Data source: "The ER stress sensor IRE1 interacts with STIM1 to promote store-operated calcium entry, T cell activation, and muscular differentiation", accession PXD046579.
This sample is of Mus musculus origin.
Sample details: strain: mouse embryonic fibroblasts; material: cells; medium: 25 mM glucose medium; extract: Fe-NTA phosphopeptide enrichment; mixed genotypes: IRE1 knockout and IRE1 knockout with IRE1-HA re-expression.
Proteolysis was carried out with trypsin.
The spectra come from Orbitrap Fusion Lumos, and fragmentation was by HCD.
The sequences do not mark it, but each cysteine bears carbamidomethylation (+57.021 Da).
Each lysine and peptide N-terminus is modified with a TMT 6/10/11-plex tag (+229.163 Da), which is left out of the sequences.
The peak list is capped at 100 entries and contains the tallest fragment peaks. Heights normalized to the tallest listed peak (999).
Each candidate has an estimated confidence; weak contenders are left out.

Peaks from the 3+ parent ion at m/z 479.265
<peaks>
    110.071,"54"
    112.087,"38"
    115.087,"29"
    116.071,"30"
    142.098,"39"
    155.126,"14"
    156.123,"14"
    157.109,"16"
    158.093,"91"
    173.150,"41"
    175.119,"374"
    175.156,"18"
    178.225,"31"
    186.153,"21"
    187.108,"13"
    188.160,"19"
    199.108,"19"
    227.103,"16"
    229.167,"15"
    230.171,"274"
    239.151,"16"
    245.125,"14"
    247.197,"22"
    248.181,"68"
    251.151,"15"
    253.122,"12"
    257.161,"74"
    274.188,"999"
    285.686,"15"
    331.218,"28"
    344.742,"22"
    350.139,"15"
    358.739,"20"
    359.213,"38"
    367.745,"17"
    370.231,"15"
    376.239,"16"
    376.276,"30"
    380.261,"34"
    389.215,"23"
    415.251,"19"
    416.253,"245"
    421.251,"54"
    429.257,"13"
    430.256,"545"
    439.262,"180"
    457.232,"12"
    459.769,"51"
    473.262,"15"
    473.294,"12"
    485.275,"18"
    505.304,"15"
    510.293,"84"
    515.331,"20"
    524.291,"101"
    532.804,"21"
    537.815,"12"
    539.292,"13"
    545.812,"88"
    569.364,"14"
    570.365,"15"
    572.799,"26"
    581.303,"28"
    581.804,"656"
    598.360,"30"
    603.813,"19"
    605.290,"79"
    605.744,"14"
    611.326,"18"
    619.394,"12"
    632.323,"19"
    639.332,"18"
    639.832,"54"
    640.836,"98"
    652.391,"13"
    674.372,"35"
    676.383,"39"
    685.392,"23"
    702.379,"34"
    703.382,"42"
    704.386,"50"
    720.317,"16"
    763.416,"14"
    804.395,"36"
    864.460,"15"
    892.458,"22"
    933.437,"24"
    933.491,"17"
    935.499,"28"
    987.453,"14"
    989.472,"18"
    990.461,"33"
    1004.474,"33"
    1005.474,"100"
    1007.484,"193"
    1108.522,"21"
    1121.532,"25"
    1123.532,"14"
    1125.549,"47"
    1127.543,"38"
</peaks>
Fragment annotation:
- 274.19: y2
- 581.80: b6^2
- 175.12: y1
- 230.17: cleaved tag
- 416.25: b3^2
- 524.29: b5^2
- 158.09: y1-NH3
- 605.29: y5
- 257.16: y2-NH3
- 459.77: b4^2
- 112.09: Imm-R-NH3
- 359.21: b1
- 331.22: a1
- 572.80: b6-H2O^2
- 389.22: y3
- 358.74: b2^2
- 720.32: y6
- 157.11: y1-H2O
- 473.26: p-H2O^3
- 539.29: y7^2
- 473.29: KD internal
Top candidate: EKDSEDVR
Confidence: confident
Elemental formula: C54[13C]8H104N14[15N]2O22
Calculated monoisotopic mass: 1434.7720 Da
Protein's organism: Mus musculus